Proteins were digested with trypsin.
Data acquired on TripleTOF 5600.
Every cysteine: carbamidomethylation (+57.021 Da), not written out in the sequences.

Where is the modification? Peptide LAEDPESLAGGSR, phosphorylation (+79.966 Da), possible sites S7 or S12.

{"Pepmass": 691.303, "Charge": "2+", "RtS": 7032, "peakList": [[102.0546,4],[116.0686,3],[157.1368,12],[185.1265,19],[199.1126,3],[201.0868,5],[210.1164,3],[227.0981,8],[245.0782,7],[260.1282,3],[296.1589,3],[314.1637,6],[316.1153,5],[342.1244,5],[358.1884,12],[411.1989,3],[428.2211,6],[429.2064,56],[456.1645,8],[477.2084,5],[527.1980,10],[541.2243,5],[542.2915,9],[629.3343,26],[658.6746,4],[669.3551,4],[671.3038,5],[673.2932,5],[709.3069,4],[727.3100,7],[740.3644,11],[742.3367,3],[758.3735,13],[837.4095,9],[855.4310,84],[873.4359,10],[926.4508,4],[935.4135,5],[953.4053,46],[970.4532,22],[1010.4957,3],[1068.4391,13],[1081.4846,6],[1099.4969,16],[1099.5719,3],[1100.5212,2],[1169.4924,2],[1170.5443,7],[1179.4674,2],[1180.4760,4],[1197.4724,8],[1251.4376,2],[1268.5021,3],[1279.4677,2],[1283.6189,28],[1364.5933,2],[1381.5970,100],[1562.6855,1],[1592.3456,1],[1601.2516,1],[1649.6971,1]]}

On the basis of y4 at 456.1645, y5 at 527.1980 and b9 at 926.4508, the site that fits is S12, not S7. The site turns out to be S12: LAEDPESLAGGS[Phospho]R.

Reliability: 99%
Assigned peaks: 102.0546 is imm. E, 185.1265 is b2, 201.0868 is internal AE, 245.0782 is internal ED, 296.1589 is b3-18, 316.1153 is internal AED, 358.1884 is y4-98, 428.2211 is y9-98^2, 429.2064 is b4, 456.1645 is y4, 477.2084 is y9^2, 527.1980 is y5, 629.3343 is y7-98, 709.3069 is y7-18, 727.3100 is y7, 742.3367 is b7, 758.3735 is y8-98, 837.4095 is b8-18, 855.4310 is y9-98, 926.4508 is b9, 935.4135 is y9-18, 953.4053 is y9, 970.4532 is y10-98, 1068.4391 is y10, 1099.4969 is y11-98, 1170.5443 is y12-98, 1179.4674 is y11-18, 1197.4724 is y11, 1268.5021 is y12, 1381.5970 is precursor